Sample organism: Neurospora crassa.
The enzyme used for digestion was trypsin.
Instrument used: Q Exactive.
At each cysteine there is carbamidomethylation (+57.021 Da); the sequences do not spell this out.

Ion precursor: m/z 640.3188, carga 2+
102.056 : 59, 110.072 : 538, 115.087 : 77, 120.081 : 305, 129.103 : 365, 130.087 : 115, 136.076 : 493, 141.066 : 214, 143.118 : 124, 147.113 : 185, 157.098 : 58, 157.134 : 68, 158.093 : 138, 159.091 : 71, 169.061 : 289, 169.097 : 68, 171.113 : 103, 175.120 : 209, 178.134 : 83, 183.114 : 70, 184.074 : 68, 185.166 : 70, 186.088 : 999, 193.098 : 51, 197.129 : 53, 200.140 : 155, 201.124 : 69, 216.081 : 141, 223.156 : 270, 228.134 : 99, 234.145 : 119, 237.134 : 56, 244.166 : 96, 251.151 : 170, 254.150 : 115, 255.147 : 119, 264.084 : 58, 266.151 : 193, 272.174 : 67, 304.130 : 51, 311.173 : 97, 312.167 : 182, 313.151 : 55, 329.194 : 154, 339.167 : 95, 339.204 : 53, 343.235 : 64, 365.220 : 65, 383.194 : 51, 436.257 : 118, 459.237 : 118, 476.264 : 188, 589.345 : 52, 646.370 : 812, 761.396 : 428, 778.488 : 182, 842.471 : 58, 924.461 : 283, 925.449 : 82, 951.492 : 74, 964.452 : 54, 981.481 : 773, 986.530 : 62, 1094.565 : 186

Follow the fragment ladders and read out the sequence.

Neutral mass 1278.623 Da (precursor m/z 640.3188, 2+).

From the C-terminus, the y series, with water plus one proton (19.018) as its origin:
y1 175.120: +156.102 = R
y2 272.174: +97.054 = P
y3 329.194: +57.020 = G
y4 476.264: +147.070 = F
y5 589.345: +113.081 = L/I
y6 646.370: +57.025 = G
y7 761.396: +115.026 = D
y8 924.461: +163.065 = Y
y9 981.481: +57.020 = G
y10 1094.565: +113.084 = L/I
Gap from the last y ion to MH+: 185.07 = a gap consistent with A + N, or G + Q

Partial sequence: [185.07 Da]LGYDGLFGPR. Each L may be isoleucine.

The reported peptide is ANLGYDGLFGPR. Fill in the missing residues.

Gap 185.07 -> AN (185.080)
Peptide mass: 1278.636 Da (calculated).

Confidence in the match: 0.90
Fragment ions: imm F at 120.081 | imm Y at 136.076 | LG-28 internal at 143.118 | a2 at 158.093 | b2-17 at 169.061 | LG internal at 171.113 | y1 at 175.120 | b2 at 186.088 | NL-28 internal at 200.140 | NL internal at 228.134 | y2-17 at 255.147 | y2 at 272.174 | y3-17 at 312.167 | y3 at 329.194 | b4-17 at 339.167 | y4-17 at 459.237 | y4 at 476.264 | y5 at 589.345 | y6 at 646.370 | y7 at 761.396 | y8 at 924.461 | y9-17 at 964.452 | y9 at 981.481 | y10 at 1094.565